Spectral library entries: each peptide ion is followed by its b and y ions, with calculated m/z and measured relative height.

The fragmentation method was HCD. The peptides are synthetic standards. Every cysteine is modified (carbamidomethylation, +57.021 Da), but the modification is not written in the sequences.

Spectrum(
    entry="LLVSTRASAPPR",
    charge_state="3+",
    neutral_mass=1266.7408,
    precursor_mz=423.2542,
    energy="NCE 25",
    peak_list={521.2936: (999, "y10²⁺"), 471.7594: (220, "y9²⁺"), 577.8356: (210, "y11²⁺"), 227.1754: (100, "b2"), 428.2434: (20, "y8²⁺")}
)

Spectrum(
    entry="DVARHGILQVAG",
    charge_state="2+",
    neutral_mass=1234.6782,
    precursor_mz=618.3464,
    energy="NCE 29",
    peak_list={495.7776: (999, "b9²⁺"), 545.3118: (440, "b10²⁺"), 580.8304: (180, "b11²⁺"), 431.7483: (120, "b8²⁺"), 862.4894: (120, "b8"), 749.4053: (90, "b7"), 990.5479: (80, "b9"), 375.2063: (70, "b7²⁺"), 147.0764: (30, "y2"), 246.1448: (30, "y3"), 579.2997: (30, "b5"), 318.6642: (20, "b6²⁺"), 374.2034: (20, "y4"), 442.2408: (20, "b4"), 636.3212: (20, "b6"), 215.1026: (10, "b2"), 560.8329: (10, "y11²⁺")}
)

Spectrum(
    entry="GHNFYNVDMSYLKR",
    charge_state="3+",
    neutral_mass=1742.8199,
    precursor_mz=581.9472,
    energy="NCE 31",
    peak_list={666.3933: (999, "y5"), 912.4608: (913, "y7"), 195.0876: (801, "b2"), 733.3052: (740, "b6"), 797.4338: (629, "y6"), 579.3613: (432, "y4"), 399.2206: (345, "y6²⁺"), 175.1190: (333, "y1"), 619.2623: (308, "b5"), 947.4006: (308, "b8"), 775.3770: (296, "y12²⁺"), 416.2980: (284, "y3"), 456.1990: (284, "b4"), 309.1306: (271, "b3"), 333.7003: (234, "y5²⁺"), 644.8214: (185, "y10²⁺"), 456.7340: (173, "y7²⁺"), 718.3556: (173, "y11²⁺"), 303.2139: (136, "y2"), 563.2897: (136, "y9²⁺"), 290.1843: (123, "y4²⁺"), 1011.5292: (123, "y8"), 367.1562: (111, "b6²⁺"), 506.2682: (111, "y8²⁺"), 832.3737: (111, "b7"), 1125.5721: (111, "y9"), 416.6905: (86, "b7²⁺"), 474.2039: (62, "b8²⁺"), 1288.6354: (62, "y10"), 310.1348: (49, "b5²⁺"), 1165.4731: (25, "b10")}
)

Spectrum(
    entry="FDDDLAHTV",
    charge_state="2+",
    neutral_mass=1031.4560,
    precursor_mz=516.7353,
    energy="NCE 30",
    peak_list={770.3679: (999, "y7"), 885.3948: (949, "y8"), 263.1026: (849, "b2"), 356.1928: (619, "y3"), 118.0863: (470, "y1"), 427.2299: (320, "y4"), 655.3409: (290, "y6"), 110.0706: (220, "H immonium"), 378.1296: (210, "b3"), 493.1565: (160, "b4"), 219.1339: (150, "y2"), 540.3140: (150, "y5")}
)

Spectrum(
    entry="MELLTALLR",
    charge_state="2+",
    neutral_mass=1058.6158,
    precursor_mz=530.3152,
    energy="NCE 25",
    peak_list={261.0904: (999, "b2"), 573.3719: (929, "y5"), 799.5400: (889, "y7"), 686.4559: (639, "y6"), 374.1744: (599, "b3"), 472.3242: (240, "y4"), 928.5826: (190, "y8"), 487.2585: (110, "b4"), 401.2871: (90, "y3"), 288.2030: (60, "y2"), 175.1190: (40, "y1"), 400.2737: (40, "y7²⁺"), 588.3062: (40, "b5"), 659.3433: (20, "b6"), 464.7949: (10, "y8²⁺"), 772.4274: (10, "b7")}
)

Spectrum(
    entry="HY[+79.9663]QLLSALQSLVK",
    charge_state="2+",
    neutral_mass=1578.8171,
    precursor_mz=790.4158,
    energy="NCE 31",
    peak_list={381.0959: (999, "b2"), 735.3226: (599, "b5"), 845.5091: (579, "y8"), 1199.7358: (569, "y11"), 1006.4758: (500, "b8"), 1442.7655: (480, "y12"), 622.2385: (430, "b4"), 147.1128: (400, "y1"), 611.2868: (400, "b10²⁺"), 958.5931: (390, "y9"), 246.1812: (330, "y2"), 446.2973: (310, "y4"), 893.3917: (290, "b7"), 1071.6772: (280, "y10"), 503.7415: (270, "b8²⁺"), 574.3559: (250, "y5"), 509.1544: (210, "b3"), 1221.5664: (190, "b10"), 1134.5343: (170, "b9"), 758.4771: (110, "y7"), 1433.7189: (110, "b12"), 687.4399: (90, "y6"), 447.1995: (80, "b7²⁺"), 822.3546: (80, "b6"), 359.2653: (70, "y3"), 567.7708: (70, "b9²⁺")}
)

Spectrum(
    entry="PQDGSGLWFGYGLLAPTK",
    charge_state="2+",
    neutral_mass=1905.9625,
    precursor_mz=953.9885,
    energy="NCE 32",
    peak_list={345.2133: (999, "y3"), 1252.6725: (440, "y11"), 226.1186: (400, "b2"), 416.2504: (380, "y4"), 919.5247: (350, "y9"), 1066.5931: (320, "y10"), 1681.8584: (250, "y16"), 248.1605: (190, "y2"), 147.1128: (170, "y1"), 341.1456: (170, "b3"), 699.4399: (150, "y7"), 529.3344: (130, "y5"), 655.3046: (110, "b7"), 1422.7780: (110, "y13"), 1566.8315: (110, "y15"), 398.1670: (70, "b4"), 988.4523: (70, "b9"), 485.1991: (60, "b5"), 905.4622: (50, "y17²⁺"), 1378.6426: (50, "b13"), 1562.7638: (50, "b15")}
)

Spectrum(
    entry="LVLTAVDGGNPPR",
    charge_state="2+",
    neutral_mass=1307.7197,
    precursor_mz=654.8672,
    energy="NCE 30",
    peak_list={712.3373: (999, "y7"), 811.4057: (729, "y8"), 983.4905: (539, "y10"), 213.1598: (509, "b2"), 882.4428: (470, "y9"), 597.3104: (350, "y6"), 1096.5746: (310, "y11"), 369.2245: (200, "y3"), 540.2889: (110, "y5"), 498.3286: (90, "b5"), 326.2438: (80, "b3"), 406.2065: (70, "y8²⁺"), 427.2915: (60, "b4"), 175.1190: (30, "y1"), 548.7909: (30, "y11²⁺")}
)

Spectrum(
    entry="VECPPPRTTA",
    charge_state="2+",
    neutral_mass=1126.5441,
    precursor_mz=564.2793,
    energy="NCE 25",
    peak_list={739.4097: (999, "y7"), 450.2238: (709, "y8²⁺"), 389.1489: (450, "b3"), 370.2085: (270, "y7²⁺"), 899.4404: (180, "y8"), 642.3569: (170, "y6"), 229.1183: (150, "b2"), 321.6821: (60, "y6²⁺"), 545.3042: (30, "y5"), 514.7451: (20, "y9²⁺"), 519.7555: (20, "b9²⁺"), 1028.4829: (10, "y9")}
)

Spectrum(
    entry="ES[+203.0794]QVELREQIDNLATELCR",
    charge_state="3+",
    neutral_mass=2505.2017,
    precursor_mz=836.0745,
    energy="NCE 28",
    peak_list={749.3610: (999, "y6"), 976.4880: (999, "y8"), 678.3239: (659, "y5"), 865.9464: (549, "y14²⁺"), 930.4677: (420, "y15²⁺"), 980.0018: (330, "y16²⁺"), 448.2337: (310, "y3"), 1091.5150: (240, "y9"), 175.1190: (230, "y1"), 862.4451: (190, "y7"), 577.2762: (180, "y4"), 809.4043: (180, "y13²⁺"), 1044.0311: (180, "y17²⁺"), 335.1496: (120, "y2"), 1332.6576: (80, "y11"), 1204.5990: (70, "y10"), 731.3538: (60, "y12²⁺"), 339.6656: (30, "y5²⁺")}
)

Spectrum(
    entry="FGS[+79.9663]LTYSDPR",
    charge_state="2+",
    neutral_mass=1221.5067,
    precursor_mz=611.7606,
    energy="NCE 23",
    peak_list={272.1717: (999, "y2"), 951.3495: (250, "b8"), 738.3417: (190, "y6"), 637.2940: (160, "y5"), 387.1987: (120, "y3"), 474.2307: (60, "y4"), 205.0972: (30, "b2"), 372.0955: (30, "b3"), 586.2272: (30, "b5"), 851.4258: (30, "y7"), 1018.4241: (30, "y8"), 1075.4456: (20, "y9")}
)

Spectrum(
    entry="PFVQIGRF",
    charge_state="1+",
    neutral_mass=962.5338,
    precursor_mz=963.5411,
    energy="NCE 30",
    peak_list={472.2554: (999, "b4"), 245.1284: (450, "b2"), 798.4621: (450, "b7"), 585.3395: (440, "b5"), 344.1969: (360, "b3"), 492.2929: (140, "y4"), 642.3610: (110, "b6"), 379.2088: (90, "y3"), 620.3515: (80, "y5"), 719.4199: (80, "y6"), 322.1874: (50, "y2")}
)

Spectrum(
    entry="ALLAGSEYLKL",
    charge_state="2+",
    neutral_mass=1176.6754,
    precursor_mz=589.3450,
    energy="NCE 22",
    peak_list={880.4775: (999, "y8"), 497.2844: (969, "y9²⁺"), 809.4404: (929, "y7"), 185.1284: (859, "b2"), 993.5615: (789, "y9"), 298.2125: (709, "b3"), 260.1969: (430, "y2"), 369.2496: (400, "b4"), 918.4931: (310, "b9"), 523.7977: (190, "b10²⁺"), 752.4189: (130, "y6"), 805.4091: (120, "b8"), 132.1019: (80, "y1"), 553.8264: (80, "y10²⁺"), 426.2711: (70, "b5"), 536.3442: (70, "y4"), 1046.5880: (70, "b10"), 373.2809: (50, "y3"), 665.3868: (50, "y5"), 642.3457: (40, "b7"), 513.3031: (30, "b6"), 1106.6456: (10, "y10")}
)